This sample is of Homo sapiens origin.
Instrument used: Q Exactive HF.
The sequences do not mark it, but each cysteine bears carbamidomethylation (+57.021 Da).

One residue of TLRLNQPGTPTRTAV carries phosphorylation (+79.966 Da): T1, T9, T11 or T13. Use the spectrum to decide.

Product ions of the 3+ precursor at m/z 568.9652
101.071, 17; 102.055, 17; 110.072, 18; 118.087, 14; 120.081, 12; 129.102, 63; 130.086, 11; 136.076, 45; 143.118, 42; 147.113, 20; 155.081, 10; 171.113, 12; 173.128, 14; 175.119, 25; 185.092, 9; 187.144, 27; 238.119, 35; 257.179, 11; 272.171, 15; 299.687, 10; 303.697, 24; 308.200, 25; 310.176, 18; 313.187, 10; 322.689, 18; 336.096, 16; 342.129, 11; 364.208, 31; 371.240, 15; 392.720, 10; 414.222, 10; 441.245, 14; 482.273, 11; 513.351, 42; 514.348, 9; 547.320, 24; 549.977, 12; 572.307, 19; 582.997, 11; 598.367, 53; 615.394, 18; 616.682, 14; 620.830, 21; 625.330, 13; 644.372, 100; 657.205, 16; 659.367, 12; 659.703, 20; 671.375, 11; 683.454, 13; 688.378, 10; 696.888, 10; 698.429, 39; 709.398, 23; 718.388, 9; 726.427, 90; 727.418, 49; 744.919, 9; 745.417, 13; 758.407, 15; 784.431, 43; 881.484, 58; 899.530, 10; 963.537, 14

The modification is assigned to T9: TLRLNQPGT[+79.9663]PTRTAV. The observation of y6^2 at 322.689, y5 at 547.320 and y6 at 644.372 is consistent with T9 and inconsistent with T11. The evidence from y6^2 at 322.689, y5 at 547.320 and y6 at 644.372 fits T9 and not T13. Localization to T9 is in line with b3 at 371.240, b5 at 598.367 and b6 at 726.427; localization to T1 is not.

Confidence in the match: confident, 99%
Assignments: 118.087 (y1), 547.320 (y5), 644.372 (y6), 322.689 (y6^2), 371.240 (b3), 598.367 (b5), 299.687 (b5^2), 726.427 (b6), 171.113 (y2-H2O), 364.208 (y7-H3PO4^2), 784.431 (y8-H3PO4), 392.720 (y8-H3PO4^2), 881.484 (y9-H3PO4), 441.245 (y9-H3PO4^2), 696.888 (y13-H3PO4^2), 709.398 (b6-NH3), 963.537 (b9-H3PO4), 482.273 (b9-H3PO4^2), 659.367 (b12-H3PO4^2), 745.417 (b14-H3PO4^2), 187.144 (a2), 698.429 (a6), 155.081 (int PG), 336.096 (int PGT[+79.9663]), 101.071 (immonium Q), 727.418 (b6 M+1)